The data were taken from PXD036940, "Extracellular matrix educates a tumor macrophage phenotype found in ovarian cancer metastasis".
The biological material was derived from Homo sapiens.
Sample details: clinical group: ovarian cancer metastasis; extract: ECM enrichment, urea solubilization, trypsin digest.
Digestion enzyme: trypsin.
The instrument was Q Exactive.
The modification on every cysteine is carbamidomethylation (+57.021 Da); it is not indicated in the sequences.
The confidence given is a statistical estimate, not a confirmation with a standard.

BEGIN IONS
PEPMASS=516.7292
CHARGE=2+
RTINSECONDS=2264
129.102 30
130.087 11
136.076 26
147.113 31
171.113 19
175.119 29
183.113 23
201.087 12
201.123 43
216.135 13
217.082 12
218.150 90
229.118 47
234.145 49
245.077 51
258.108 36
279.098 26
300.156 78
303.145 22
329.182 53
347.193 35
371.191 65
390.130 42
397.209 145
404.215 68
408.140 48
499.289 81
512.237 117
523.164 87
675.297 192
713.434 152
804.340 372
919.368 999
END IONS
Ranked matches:
  IDEYDYSK: 99%
Mods: none | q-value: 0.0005 | Protein match: Succinate dehydrogenase [ubiquinone] flavoprotein subunit, mitochondrial (SDHA, P31040) | Location: 601-608 | Organism: Homo sapiens | Observed mass: 1031.444 Da | Order taken from the database: none
Interpreted peaks:
m/z 129.102: y1-H2O
m/z 130.087: y1-NH3
m/z 136.076: imm(Y)
m/z 147.113: y1
m/z 201.123: a2
m/z 216.135: y2-H2O
m/z 217.082: internal DE-CO
m/z 229.118: b2
m/z 234.145: y2
m/z 245.077: internal DE
m/z 279.098: internal YD
m/z 390.130: internal DEY-H2O
m/z 397.209: y3
m/z 408.140: internal DEY
m/z 512.237: y4
m/z 523.164: internal DEYD
m/z 675.297: y5
m/z 804.340: y6
m/z 919.368: y7